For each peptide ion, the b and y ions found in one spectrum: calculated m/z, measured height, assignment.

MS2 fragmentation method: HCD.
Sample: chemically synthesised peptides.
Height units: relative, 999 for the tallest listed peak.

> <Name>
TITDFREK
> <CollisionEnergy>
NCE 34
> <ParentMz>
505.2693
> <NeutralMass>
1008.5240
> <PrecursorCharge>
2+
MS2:
m/z 147.1128 (I=30) <y1>,
m/z 215.1390 (I=300) <b2>,
m/z 276.1554 (I=20) <y2>,
m/z 290.1661 (I=30) <y4 2+>,
m/z 316.1867 (I=20) <b3>,
m/z 347.6796 (I=20) <y5 2+>,
m/z 398.2034 (I=170) <y6 2+>,
m/z 432.2565 (I=30) <y3>,
m/z 454.7455 (I=50) <y7 2+>,
m/z 579.3250 (I=839) <y4>,
m/z 694.3519 (I=180) <y5>,
m/z 795.3995 (I=999) <y6>,
m/z 908.4836 (I=20) <y7>
//

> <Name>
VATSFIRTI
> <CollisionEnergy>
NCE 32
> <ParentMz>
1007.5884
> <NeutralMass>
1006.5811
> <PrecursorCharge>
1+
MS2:
m/z 171.1128 (I=140) <b2>,
m/z 272.1605 (I=130) <b3>,
m/z 359.1925 (I=110) <b4>,
m/z 389.2507 (I=270) <y3>,
m/z 502.3347 (I=190) <y4>,
m/z 506.2609 (I=490) <b5>,
m/z 619.3450 (I=170) <b6>,
m/z 649.4032 (I=130) <y5>,
m/z 736.4352 (I=190) <y6>,
m/z 775.4461 (I=999) <b7>,
m/z 876.4938 (I=270) <b8>
//

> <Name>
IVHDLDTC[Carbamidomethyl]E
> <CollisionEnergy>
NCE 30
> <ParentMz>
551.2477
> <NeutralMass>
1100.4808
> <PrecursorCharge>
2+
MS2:
m/z 148.0604 (I=999) <y1>,
m/z 213.1598 (I=60) <b2>,
m/z 308.0911 (I=539) <y2>,
m/z 347.1819 (I=60) <b6 2+>,
m/z 350.2187 (I=150) <b3>,
m/z 397.7058 (I=210) <b7 2+>,
m/z 409.1388 (I=60) <y3>,
m/z 465.2456 (I=180) <b4>,
m/z 578.3297 (I=190) <b5>,
m/z 693.3566 (I=569) <b6>,
m/z 794.4043 (I=460) <b7>,
m/z 954.4349 (I=160) <b8>
//

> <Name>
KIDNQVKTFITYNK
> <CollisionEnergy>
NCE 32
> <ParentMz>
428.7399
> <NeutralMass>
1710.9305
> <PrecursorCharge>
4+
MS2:
m/z 147.1128 (I=320) <y1>,
m/z 212.6132 (I=27) <y3 2+>,
m/z 242.1863 (I=67) <b2>,
m/z 261.1557 (I=799) <y2>,
m/z 263.1370 (I=107) <y4 2+>,
m/z 300.1610 (I=40) <b5 2+>,
m/z 357.2133 (I=107) <b3>,
m/z 424.2191 (I=573) <y3>,
m/z 464.2665 (I=160) <b8 2+>,
m/z 471.2562 (I=67) <b4>,
m/z 507.7846 (I=27) <y8 2+>,
m/z 525.2667 (I=999) <y4>,
m/z 537.8007 (I=226) <b9 2+>,
m/z 594.3428 (I=13) <b10 2+>,
m/z 599.3148 (I=80) <b5>,
m/z 638.3508 (I=40) <y5>,
m/z 698.3832 (I=333) <b6>,
m/z 826.4781 (I=186) <b7>,
m/z 886.4669 (I=27) <y7>
//

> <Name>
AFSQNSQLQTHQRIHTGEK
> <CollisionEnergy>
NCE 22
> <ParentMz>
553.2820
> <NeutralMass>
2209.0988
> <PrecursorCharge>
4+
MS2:
m/z 219.1128 (I=121) <b2>,
m/z 306.1448 (I=27) <b3>,
m/z 547.2815 (I=27) <b14 3+>,
m/z 548.2463 (I=27) <b5>,
m/z 554.9605 (I=40) <y14 3+>,
m/z 592.9678 (I=121) <b15 3+>,
m/z 635.6610 (I=81) <y16 3+>,
m/z 664.6717 (I=999) <y17 3+>,
m/z 667.8499 (I=27) <y11 2+>,
m/z 713.6945 (I=40) <y18 3+>,
m/z 724.3918 (I=27) <y12 2+>,
m/z 831.9371 (I=27) <y14 2+>,
m/z 888.9586 (I=54) <y15 2+>
//

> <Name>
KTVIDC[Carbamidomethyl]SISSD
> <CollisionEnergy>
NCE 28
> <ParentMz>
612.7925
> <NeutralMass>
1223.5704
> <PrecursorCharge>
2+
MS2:
m/z 134.0448 (I=220) <y1>,
m/z 221.0768 (I=999) <y2>,
m/z 230.1499 (I=40) <b2>,
m/z 308.1089 (I=559) <y3>,
m/z 329.2183 (I=90) <b3>,
m/z 359.1836 (I=10) <b6 2+>,
m/z 402.6996 (I=40) <b7 2+>,
m/z 421.1929 (I=40) <y4>,
m/z 442.3024 (I=290) <b4>,
m/z 459.2417 (I=20) <b8 2+>,
m/z 502.7577 (I=140) <b9 2+>,
m/z 508.2249 (I=30) <y5>,
m/z 546.2737 (I=30) <b10 2+>,
m/z 557.3293 (I=130) <b5>,
m/z 668.2556 (I=30) <y6>,
m/z 717.3600 (I=90) <b6>,
m/z 783.2825 (I=30) <y7>,
m/z 804.3920 (I=360) <b7>,
m/z 896.3666 (I=20) <y8>,
m/z 917.4761 (I=619) <b8>,
m/z 1004.5081 (I=340) <b9>,
m/z 1091.5402 (I=30) <b10>
//

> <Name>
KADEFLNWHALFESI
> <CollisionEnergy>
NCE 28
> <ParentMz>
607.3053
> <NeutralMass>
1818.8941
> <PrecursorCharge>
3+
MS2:
m/z 110.0706 (I=120) <imm(H)>,
m/z 132.1019 (I=649) <y1>,
m/z 200.1394 (I=50) <b2>,
m/z 219.1339 (I=709) <y2>,
m/z 315.1663 (I=60) <b3>,
m/z 444.2089 (I=30) <b4>,
m/z 571.2749 (I=400) <b9 2+>,
m/z 591.2773 (I=70) <b5>,
m/z 606.7935 (I=999) <b10 2+>,
m/z 663.3355 (I=919) <b11 2+>,
m/z 704.3614 (I=90) <b6>,
m/z 736.8697 (I=420) <b12 2+>,
m/z 801.3910 (I=519) <b13 2+>,
m/z 818.4043 (I=60) <b7>,
m/z 844.9070 (I=280) <b14 2+>,
m/z 1004.4836 (I=120) <b8>,
m/z 1141.5425 (I=50) <b9>,
m/z 1212.5796 (I=40) <b10>
//

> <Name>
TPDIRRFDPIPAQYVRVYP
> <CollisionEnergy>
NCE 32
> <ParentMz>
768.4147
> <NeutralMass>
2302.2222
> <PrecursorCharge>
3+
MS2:
m/z 116.0706 (I=30) <y1>,
m/z 279.1339 (I=10) <y2>,
m/z 501.2618 (I=999) <b8 2+>,
m/z 546.7955 (I=30) <y9 2+>,
m/z 549.7881 (I=130) <b9 2+>,
m/z 606.3302 (I=50) <b10 2+>,
m/z 754.4044 (I=90) <b13 2+>,
m/z 835.9361 (I=20) <b14 2+>,
m/z 924.4938 (I=20) <y7>,
m/z 995.5309 (I=30) <y8>,
m/z 1092.5836 (I=100) <y9>,
m/z 1205.6677 (I=70) <y10>,
m/z 1302.7205 (I=370) <y11>
//

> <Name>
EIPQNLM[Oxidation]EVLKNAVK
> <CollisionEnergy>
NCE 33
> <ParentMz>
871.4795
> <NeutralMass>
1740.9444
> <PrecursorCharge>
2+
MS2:
m/z 147.1128 (I=100) <y1>,
m/z 243.1339 (I=30) <b2>,
m/z 246.1812 (I=40) <y2>,
m/z 317.2183 (I=40) <y3>,
m/z 431.2613 (I=80) <y4>,
m/z 559.3562 (I=70) <y5>,
m/z 637.8605 (I=60) <y11 2+>,
m/z 672.4403 (I=70) <y6>,
m/z 701.8898 (I=50) <y12 2+>,
m/z 750.4161 (I=999) <y13 2+>,
m/z 771.5087 (I=60) <y7>,
m/z 900.5513 (I=70) <y8>,
m/z 1047.5867 (I=80) <y9>,
m/z 1160.6708 (I=70) <y10>,
m/z 1274.7137 (I=80) <y11>,
m/z 1402.7722 (I=30) <y12>,
m/z 1499.8251 (I=80) <y13>
//

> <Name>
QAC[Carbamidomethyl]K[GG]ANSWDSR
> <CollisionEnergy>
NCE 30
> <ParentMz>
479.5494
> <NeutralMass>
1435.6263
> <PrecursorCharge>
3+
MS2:
m/z 175.1190 (I=100) <y1>,
m/z 200.1030 (I=80) <b2>,
m/z 262.1510 (I=999) <y2>,
m/z 282.1323 (I=40) <y4 2+>,
m/z 325.6483 (I=50) <y5 2+>,
m/z 360.1336 (I=90) <b3>,
m/z 377.1779 (I=989) <y3>,
m/z 418.1883 (I=20) <y7 2+>,
m/z 539.2573 (I=50) <y8 2+>,
m/z 563.2573 (I=689) <y4>,
m/z 588.2485 (I=30) <b9 2+>,
m/z 619.2726 (I=60) <y9 2+>,
m/z 650.2892 (I=779) <y5>,
m/z 673.3086 (I=40) <b5>,
m/z 764.3322 (I=400) <y6>,
m/z 835.3693 (I=160) <y7>
//